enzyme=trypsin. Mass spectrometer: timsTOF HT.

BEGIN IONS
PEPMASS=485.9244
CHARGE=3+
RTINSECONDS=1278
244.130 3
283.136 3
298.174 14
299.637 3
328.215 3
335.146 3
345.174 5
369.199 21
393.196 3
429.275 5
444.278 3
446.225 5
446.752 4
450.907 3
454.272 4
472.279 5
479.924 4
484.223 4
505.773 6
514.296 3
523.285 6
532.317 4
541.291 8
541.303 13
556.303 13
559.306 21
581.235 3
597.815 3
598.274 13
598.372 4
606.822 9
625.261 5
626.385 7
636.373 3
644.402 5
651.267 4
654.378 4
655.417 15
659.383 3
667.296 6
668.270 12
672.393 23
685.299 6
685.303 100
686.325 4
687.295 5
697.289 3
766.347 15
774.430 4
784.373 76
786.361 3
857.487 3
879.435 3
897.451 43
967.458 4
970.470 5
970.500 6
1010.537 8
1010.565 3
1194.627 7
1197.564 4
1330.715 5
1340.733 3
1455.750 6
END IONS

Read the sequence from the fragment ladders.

Precursor m/z 485.9244 at 3+ works out to 1454.751 Da neutral mass.

y series, reading in from the C-terminus, initial value water plus a proton (19.018):
y? 369.199: +350.181 = an unassigned stretch
y? 484.223: +115.024 = D
y? 598.274: +114.051 = N
y? 685.299: +87.025 = S
y? 784.373: +99.074 = V
y? 897.451: +113.078 = L/I
y? 1010.537: +113.086 = L/I
y? 1340.733: +330.196 = an unassigned stretch
The gap from the last y ion to the whole peptide (MH+) is 115.03, which corresponds to D

b ladder as read from the N-terminus, with a proton (1.007) as the base:
b2 244.130: +243.123 = possibly D + K, or R + S
b3 345.174: +101.044 = T
b4 446.225: +101.051 = T
b5 559.306: +113.081 = L/I
b6 672.393: +113.087 = L/I

Between the cleavages of b 244.130 and y 1340.733, by the precursor mass: 128.10 = K

Together the steps give DKTTLLVSND<350.181>, with each open stretch written as its mass. L is written for L/I.

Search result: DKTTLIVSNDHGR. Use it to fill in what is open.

350.181 = HGR (calculated 350.181)
Peptide mass: 1454.748 Da (calculated).

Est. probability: 0.99
Annotated peaks:
- b(2), 244.130
- y(5)²⁺, 299.637
- b(3), 345.174
- y(3), 369.199
- KTTL internal, 444.278
- b(4), 446.225
- p-H2O³⁺, 479.924
- y(4), 484.223
- y(9)²⁺, 505.773
- b(5)-H2O, 541.303
- y(10)²⁺, 556.303
- b(5), 559.306
- y(5)-NH3, 581.235
- y(11)-H2O²⁺, 597.815
- y(5), 598.274
- y(11)²⁺, 606.822
- a(6), 644.402
- b(6)-H2O, 654.378
- y(6)-H2O, 667.296
- y(6)-NH3, 668.270
- b(6), 672.393
- y(6), 685.299
- y(7)-H2O, 766.347
- y(7), 784.373
- y(8)-H2O, 879.435
- y(8), 897.451
- y(9), 1010.537
- y(11)-H2O, 1194.627
- y(12), 1340.733
- p, 1455.750